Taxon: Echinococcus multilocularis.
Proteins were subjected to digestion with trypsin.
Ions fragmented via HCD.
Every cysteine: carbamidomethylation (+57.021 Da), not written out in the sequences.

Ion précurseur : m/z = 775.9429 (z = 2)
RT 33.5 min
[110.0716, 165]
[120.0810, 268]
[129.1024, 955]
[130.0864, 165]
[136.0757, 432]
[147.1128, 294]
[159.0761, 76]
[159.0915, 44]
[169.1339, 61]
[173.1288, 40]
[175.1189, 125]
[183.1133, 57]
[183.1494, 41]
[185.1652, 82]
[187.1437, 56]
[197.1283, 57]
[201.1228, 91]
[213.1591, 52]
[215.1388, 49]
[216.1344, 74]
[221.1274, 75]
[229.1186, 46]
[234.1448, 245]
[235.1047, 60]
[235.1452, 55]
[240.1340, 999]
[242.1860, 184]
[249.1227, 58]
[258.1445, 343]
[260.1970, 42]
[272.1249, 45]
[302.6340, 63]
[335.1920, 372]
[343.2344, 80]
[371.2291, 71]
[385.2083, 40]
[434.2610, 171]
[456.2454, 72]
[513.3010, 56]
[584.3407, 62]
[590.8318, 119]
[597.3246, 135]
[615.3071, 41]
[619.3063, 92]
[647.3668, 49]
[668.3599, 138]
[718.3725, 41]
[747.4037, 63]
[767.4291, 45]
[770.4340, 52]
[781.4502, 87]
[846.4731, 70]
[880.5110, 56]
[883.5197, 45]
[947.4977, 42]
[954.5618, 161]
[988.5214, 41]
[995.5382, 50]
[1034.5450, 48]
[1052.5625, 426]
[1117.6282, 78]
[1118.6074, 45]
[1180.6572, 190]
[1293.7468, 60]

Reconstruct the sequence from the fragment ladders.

The precursor sits at m/z 775.9429 with charge 2+, so the neutral mass is 1549.871 Da.

With water plus a proton (19.018) as the starting point, the y ladder from the C-terminus reads:
y1 147.1128: +128.0950 = K
y2 234.1448: +87.0320 = S
y3 335.1920: +101.0472 = T
y4 434.2610: +99.0690 = V
y5 597.3246: +163.0636 = Y
y6 668.3599: +71.0353 = A
y7 781.4502: +113.0903 = L/I
y8 880.5110: +99.0608 = V
y9 995.5382: +115.0272 = D
y10 1052.5625: +57.0243 = G
y11 1180.6572: +128.0947 = K
y12 1293.7468: +113.0896 = L/I
Between the last y ion and the whole peptide (MH+): 257.13 = a gap that may be A + W, or E + K, or R + T (this step gives no order)

b series read N-terminus first; origin at a proton (1.007):
b2 159.0761: +158.0688 = a gap that may be A + S, or G + T (this step gives no order)
b3 258.1445: +99.0684 = V
b4 371.2291: +113.0846 = L/I
b ion 770.4340: +399.2049 = a gap that this step does not resolve
b ion 883.5197: +113.0857 = L/I
b ion 954.5618: +71.0421 = A
b ion 1117.6282: +163.0664 = Y

The steps fix [gap 158.0688]VLKGDVLAYVTSK, where a mass stands for residues that they leave open. L = Leu or Ile.

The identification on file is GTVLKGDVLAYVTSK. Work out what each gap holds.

GT accounts for the 158.0688 gap (calc. 158.069).
Calculated mass 1549.872 Da; observed 1549.871 Da.

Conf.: 99%
Peak identities:
m/z 129.10: y1-H2O+
m/z 130.09: y1-NH3+
m/z 136.08: imm(Y)
m/z 147.11: y1+
m/z 159.08: b2+
m/z 173.13: internal-TV-CO
m/z 183.11: internal-TV-H2O
m/z 185.17: internal-VL-CO
m/z 201.12: internal-TV
m/z 213.16: internal-VL
m/z 216.13: y2-H2O+
m/z 234.14: y2+
m/z 240.13: b3-H2O+
m/z 242.19: internal-LK
m/z 258.14: b3+
m/z 272.12: internal-GDV
m/z 335.19: y3+
m/z 343.23: a4+
m/z 371.23: b4+
m/z 385.21: internal-GDVL
m/z 434.26: y4+
m/z 590.83: y11++
m/z 597.32: y5+
m/z 668.36: y6+
m/z 767.43: parent-NH3++
m/z 770.43: b8+
m/z 781.45: y7+
m/z 880.51: y8+
m/z 883.52: b9+
m/z 954.56: b10+
m/z 995.54: y9+
m/z 1034.55: y10-H2O+
m/z 1052.56: y10+
m/z 1117.63: b11+
m/z 1180.66: y11+
m/z 1293.75: y12+